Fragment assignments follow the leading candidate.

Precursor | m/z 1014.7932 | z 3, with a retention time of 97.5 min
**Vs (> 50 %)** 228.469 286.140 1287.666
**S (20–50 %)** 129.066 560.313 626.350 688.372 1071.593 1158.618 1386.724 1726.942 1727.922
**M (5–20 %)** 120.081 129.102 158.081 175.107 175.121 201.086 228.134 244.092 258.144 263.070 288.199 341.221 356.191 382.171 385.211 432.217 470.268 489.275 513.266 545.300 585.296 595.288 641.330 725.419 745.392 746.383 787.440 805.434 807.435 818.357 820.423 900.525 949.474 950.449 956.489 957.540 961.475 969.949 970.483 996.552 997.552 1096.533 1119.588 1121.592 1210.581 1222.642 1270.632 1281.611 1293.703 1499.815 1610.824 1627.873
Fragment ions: y1 at 175.121 | y3 at 432.217 | y4 at 545.300 | y6 at 820.423 | y7 at 949.474 | y8 at 1096.533 | y9 at 1210.581 | y10 at 1281.611 | y16^2 at 950.449 | b7 at 818.357 | immonium F at 120.081
Sequence: FTLDCTHPVEDGIM(+15.99)DAANFEQFLQER
ID confidence: very likely
PTMs: oxidation on M14; Molecular formula: C132H196N34O45S2; Monoisotopic mass: 3041.3535 Da; Error: +1.4 ppm; Matched intensity: 8%; Backbone bonds with an ion: 10 of 25; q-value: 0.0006; Protein: Large ribosomal subunit protein eL22 (RPL22, P35268); Taxon: Homo sapiens; Neutral mass: 3041.358 Da

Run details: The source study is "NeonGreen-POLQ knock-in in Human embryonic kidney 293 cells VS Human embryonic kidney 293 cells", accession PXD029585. The origin of the sample is Homo sapiens. Enzyme used for proteolysis: trypsin. Spectra were acquired by HCD fragmentation; the instrument was Orbitrap Exploris 480.